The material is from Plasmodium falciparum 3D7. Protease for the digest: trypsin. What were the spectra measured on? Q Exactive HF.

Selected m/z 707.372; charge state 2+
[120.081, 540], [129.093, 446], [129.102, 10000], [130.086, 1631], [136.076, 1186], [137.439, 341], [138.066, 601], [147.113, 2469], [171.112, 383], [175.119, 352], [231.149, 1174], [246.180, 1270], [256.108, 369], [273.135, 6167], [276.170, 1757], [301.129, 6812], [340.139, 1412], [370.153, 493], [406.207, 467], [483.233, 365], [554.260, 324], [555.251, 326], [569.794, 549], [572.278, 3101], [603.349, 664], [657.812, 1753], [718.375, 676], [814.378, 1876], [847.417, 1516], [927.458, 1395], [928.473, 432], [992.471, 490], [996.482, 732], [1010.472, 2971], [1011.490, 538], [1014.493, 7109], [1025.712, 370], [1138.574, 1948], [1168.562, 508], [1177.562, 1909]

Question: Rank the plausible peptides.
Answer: KFKYEDATNAVK, probability 98%

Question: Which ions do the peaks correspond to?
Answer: 120.08: Imm-F; 129.10: y1-H2O; 130.09: y1-NH3; 136.08: Imm-Y; 147.11: y1; 246.18: y2; 276.17: b2; 406.21: b6²⁺; 483.23: b8-H2O²⁺; 569.79: y10²⁺; 603.35: y6; 718.38: y7; 847.42: y8; 992.47: y9-H2O; 1010.47: y9; 1138.57: y10; 1168.56: b10

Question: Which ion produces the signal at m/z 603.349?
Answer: m/z 603.349 is labelled y6, which refers to the last 6 residues (ATNAVK), charge 1+.

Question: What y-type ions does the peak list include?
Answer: y1, y2, y6, y7, y8, y9 and y10.